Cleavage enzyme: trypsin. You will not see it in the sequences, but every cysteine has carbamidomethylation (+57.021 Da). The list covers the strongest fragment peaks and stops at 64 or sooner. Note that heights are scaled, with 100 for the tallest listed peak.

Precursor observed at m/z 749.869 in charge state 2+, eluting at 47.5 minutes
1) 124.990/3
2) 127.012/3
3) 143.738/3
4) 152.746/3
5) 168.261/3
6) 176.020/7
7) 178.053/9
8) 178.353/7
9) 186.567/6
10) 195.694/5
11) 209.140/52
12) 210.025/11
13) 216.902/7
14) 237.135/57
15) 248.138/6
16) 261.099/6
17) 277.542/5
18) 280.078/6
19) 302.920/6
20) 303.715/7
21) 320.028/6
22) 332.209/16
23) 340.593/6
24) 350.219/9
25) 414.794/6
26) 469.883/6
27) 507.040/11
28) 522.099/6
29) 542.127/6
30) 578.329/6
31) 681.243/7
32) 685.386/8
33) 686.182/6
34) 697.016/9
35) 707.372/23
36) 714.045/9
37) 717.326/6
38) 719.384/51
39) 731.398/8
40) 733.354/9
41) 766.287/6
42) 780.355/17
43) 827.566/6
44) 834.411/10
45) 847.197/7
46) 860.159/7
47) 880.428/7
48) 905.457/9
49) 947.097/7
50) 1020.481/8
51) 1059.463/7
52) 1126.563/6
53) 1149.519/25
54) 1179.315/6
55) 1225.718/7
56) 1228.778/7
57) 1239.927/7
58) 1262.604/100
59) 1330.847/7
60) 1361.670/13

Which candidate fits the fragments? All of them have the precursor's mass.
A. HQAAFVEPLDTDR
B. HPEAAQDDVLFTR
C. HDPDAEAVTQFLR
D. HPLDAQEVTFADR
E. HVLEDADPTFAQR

Answer: E

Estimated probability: 0.99
Ion assignments:
209.140,a_2
237.135,b_2
332.209,b_3-H2O
350.219,b_3
719.384,y_6
780.355,b_7
834.411,y_7
905.457,y_8
1020.481,y_9
1149.519,y_10
1262.604,y_11
1361.670,y_12